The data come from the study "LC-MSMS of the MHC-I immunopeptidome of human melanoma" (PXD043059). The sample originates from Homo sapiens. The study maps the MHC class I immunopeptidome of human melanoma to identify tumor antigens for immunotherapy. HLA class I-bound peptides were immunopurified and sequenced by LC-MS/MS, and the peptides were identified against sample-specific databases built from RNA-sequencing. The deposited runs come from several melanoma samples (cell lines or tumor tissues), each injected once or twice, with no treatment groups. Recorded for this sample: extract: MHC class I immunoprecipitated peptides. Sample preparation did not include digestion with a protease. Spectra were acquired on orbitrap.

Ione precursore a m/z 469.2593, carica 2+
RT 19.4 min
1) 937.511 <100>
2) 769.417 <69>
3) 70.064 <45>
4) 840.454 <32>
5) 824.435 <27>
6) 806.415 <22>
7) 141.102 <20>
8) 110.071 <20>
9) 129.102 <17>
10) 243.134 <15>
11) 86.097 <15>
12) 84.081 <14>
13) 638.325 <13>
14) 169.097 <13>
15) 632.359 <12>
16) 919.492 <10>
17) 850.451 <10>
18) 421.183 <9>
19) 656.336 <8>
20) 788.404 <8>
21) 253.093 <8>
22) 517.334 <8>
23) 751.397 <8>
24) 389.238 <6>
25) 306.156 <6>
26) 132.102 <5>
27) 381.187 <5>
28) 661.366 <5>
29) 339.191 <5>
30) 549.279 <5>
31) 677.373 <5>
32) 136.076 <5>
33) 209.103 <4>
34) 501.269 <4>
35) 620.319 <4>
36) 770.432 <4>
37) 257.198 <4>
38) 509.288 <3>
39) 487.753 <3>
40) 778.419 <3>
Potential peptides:
1) PAHDKKEL: 99%
Chemical formula: C41H68N12O13; Precursor mass error: +1.2 ppm; Explained intensity: 80%; Bonds covered: 7 of 7; Neutral mass: 936.504 Da; Residues the ladder does not order: none
Explained peaks: [(70.06, "P immonium"), (84.08, "K-NH3 immonium"), (86.10, "L/I immonium"), (110.07, "H immonium"), (132.10, "y1+"), (141.10, "a2+"), (169.10, "b2+"), (209.10, "int AH"), (243.13, "y2-H2O+"), (253.09, "int HD"), (257.20, "int KK"), (306.16, "b3+"), (339.19, "b6++"), (381.19, "int HDK"), (389.24, "y3+"), (421.18, "b4+"), (501.27, "int DKKE"), (517.33, "y4+"), (549.28, "b5+"), (632.36, "y5+"), (677.37, "b6+"), (769.42, "y6+"), (778.42, "a7+"), (788.40, "b7-H2O+"), (806.42, "b7+"), (840.45, "y7+"), (937.51, "precursor+")]